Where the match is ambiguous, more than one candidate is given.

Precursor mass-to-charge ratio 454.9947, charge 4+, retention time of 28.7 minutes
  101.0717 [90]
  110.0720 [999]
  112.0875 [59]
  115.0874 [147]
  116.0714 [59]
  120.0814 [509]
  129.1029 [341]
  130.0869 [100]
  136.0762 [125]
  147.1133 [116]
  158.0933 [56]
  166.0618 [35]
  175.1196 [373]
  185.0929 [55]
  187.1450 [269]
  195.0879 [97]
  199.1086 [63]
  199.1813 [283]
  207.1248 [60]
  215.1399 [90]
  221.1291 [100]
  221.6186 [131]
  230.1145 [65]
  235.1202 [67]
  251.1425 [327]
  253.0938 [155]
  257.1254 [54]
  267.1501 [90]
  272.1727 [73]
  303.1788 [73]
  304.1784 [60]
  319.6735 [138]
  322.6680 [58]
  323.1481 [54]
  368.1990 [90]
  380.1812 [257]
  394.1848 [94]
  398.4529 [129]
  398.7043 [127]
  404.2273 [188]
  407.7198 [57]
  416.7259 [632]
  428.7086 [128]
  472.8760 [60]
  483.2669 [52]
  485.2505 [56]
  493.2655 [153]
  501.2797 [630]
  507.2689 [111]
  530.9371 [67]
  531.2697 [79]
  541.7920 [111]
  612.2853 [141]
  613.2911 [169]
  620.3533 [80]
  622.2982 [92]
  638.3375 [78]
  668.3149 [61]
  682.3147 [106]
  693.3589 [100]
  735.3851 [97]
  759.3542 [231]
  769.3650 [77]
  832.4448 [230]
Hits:
* LLHGQALHDPPHPTQR [99%]
Chemical formula: C80H125N27O22 | Monoisotopic mass: 1815.9492 Da | Backbone bonds with an ion: 10 of 15 | Protein: Uroplakin-3b (UPK3B, Q9BT76) | Location: 269-284 | Organism: Homo sapiens | Stretches of unproven order: G4-A6, L7-D9
What each peak is:
  101.0717 [90] (imm. Q)
  110.0720 [999] (imm. H)
  112.0875 [59] (imm. R-17)
  115.0874 [147] (n/a)
  116.0714 [59] (n/a)
  120.0814 [509] (n/a)
  129.1029 [341] (n/a)
  130.0869 [100] (n/a)
  136.0762 [125] (n/a)
  147.1133 [116] (n/a)
  158.0933 [56] (y1-17)
  166.0618 [35] (n/a)
  175.1196 [373] (y1)
  185.0929 [55] (n/a)
  187.1450 [269] (n/a)
  195.0879 [97] (internal HG)
  199.1086 [63] (internal PT)
  199.1813 [283] (a2)
  207.1248 [60] (internal PH-28)
  215.1399 [90] (n/a)
  221.1291 [100] (n/a)
  221.6186 [131] (n/a)
  230.1145 [65] (internal TQ)
  235.1202 [67] (internal PH)
  251.1425 [327] (y4^2)
  253.0938 [155] (internal HD)
  257.1254 [54] (internal GQA)
  267.1501 [90] (n/a)
  272.1727 [73] (n/a)
  303.1788 [73] (y2)
  304.1784 [60] (n/a)
  319.6735 [138] (y5^2)
  322.6680 [58] (n/a)
  323.1481 [54] (internal HGQ)
  368.1990 [90] (y6^2)
  380.1812 [257] (n/a)
  394.1848 [94] (internal HGQA)
  398.4529 [129] (y14^4)
  398.7043 [127] (y14^4 13C)
  404.2273 [188] (y3)
  407.7198 [57] (y7-18^2)
  416.7259 [632] (y7^2)
  428.7086 [128] (n/a)
  472.8760 [60] (n/a)
  483.2669 [52] (y4-18)
  485.2505 [56] (y13^3)
  493.2655 [153] (b9^2)
  501.2797 [630] (y4)
  507.2689 [111] (n/a)
  530.9371 [67] (y14^3)
  531.2697 [79] (y14^3 13C)
  541.7920 [111] (b10^2)
  612.2853 [141] (n/a)
  613.2911 [169] (n/a)
  620.3533 [80] (b6)
  622.2982 [92] (n/a)
  638.3375 [78] (y5)
  668.3149 [61] (n/a)
  682.3147 [106] (n/a)
  693.3589 [100] (n/a)
  735.3851 [97] (y6)
  759.3542 [231] (n/a)
  769.3650 [77] (n/a)
  832.4448 [230] (y7)

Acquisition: Taxon: Homo sapiens. Recorded for this sample: material: bladder tissue; method: LC-MS/MS, Q Exactive HF. The protein sample was treated with trypsin for digestion. Fragmentation type: HCD.